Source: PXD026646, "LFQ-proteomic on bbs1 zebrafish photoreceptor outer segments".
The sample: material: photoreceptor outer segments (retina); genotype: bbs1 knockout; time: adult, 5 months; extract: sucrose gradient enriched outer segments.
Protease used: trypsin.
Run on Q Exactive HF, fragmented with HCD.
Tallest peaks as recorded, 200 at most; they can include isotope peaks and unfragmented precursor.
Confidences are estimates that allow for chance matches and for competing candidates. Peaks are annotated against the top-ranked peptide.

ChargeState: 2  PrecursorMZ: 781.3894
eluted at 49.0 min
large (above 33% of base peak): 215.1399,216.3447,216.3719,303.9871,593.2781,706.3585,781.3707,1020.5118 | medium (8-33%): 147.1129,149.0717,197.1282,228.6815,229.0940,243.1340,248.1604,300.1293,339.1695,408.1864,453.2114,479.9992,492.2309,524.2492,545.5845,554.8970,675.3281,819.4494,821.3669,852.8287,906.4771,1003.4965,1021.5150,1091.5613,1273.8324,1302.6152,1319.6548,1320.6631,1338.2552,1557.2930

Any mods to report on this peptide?
No, none to report.

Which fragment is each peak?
{"147.1129": "y1", "215.1399": "a2", "229.0940": "internal-NN", "243.1340": "b2", "248.1604": "y2", "300.1293": "internal-NNA", "339.1695": "b3-18", "453.2114": "b4-18", "492.2309": "y4", "524.2492": "b5-18", "593.2781": "y5", "706.3585": "y6", "819.4494": "y7", "906.4771": "y8", "1003.4965": "y9-17", "1020.5118": "y9", "1021.5150": "y9 M+1", "1091.5613": "y10", "1302.6152": "y12-17", "1319.6548": "y12", "1320.6631": "y12 M+1"}

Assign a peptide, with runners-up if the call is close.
{"EINNANSILTDETK": 0.99}

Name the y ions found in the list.
y1, y2, y4, y5, y6, y7, y8, y9, y10 and y12.

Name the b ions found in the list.
b2.